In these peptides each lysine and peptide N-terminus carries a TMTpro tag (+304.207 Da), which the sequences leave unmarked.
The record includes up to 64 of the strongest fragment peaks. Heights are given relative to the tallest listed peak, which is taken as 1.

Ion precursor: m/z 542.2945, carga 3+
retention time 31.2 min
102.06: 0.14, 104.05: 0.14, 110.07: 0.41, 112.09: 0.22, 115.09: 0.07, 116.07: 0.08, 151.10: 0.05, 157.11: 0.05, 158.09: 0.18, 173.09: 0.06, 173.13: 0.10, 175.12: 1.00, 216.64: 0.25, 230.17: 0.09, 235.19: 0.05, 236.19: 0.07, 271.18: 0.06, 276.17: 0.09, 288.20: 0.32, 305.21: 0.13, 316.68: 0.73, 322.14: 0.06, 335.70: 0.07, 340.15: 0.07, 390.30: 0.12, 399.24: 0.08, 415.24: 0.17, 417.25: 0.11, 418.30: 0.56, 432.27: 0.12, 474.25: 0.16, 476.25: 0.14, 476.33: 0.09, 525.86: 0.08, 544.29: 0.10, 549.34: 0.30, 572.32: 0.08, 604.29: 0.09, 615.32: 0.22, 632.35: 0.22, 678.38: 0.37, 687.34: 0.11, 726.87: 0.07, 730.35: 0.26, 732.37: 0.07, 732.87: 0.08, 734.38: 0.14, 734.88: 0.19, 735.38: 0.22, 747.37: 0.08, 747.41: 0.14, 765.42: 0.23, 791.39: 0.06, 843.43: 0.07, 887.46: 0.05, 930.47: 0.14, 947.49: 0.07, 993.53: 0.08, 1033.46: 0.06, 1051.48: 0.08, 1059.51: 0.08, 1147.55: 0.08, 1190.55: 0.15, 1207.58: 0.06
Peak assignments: 102.06 = Imm-E, 104.05 = Imm-M, 112.09 = Imm-R-NH3, 157.11 = y1-H2O, 158.09 = y1-NH3, 175.12 = y1, 216.64 = y3++, 305.21 = tag ion, 316.68 = y5++, 390.30 = a1, 415.24 = y3-NH3, 418.30 = b1, 432.27 = y3, 474.25 = y8++, 544.29 = y4-NH3, 549.34 = b2, 604.29 = y10++, 615.32 = y5-NH3, 632.35 = y5, 678.38 = b3, 730.35 = y6-NH3, 747.37 = y6, 747.41 = b4-H2O, 765.42 = b4, 843.43 = y7-NH3, 930.47 = y8-NH3, 947.49 = y8, 993.53 = b6, 1059.51 = y9-NH3, 1190.55 = y10-NH3, 1207.58 = y10
Putative peptide: LMESLDAETRR (prob. 99%)
Chemical formula: C61[13C]7H118N18[15N]2O23S
Share of listed intensity explained: 66%
Cleavages seen: 8 of 10
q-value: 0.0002
From protein: Mitochondrial intermediate peptidase (Mipep, A6H611)
Protein positions: 169-179

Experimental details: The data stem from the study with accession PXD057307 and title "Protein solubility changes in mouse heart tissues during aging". Sample species: Mus musculus. Sample details: material: heart tissue; fraction: 31. Peptides were produced with trypsin as the protease. Measured on Q Exactive HF (HCD).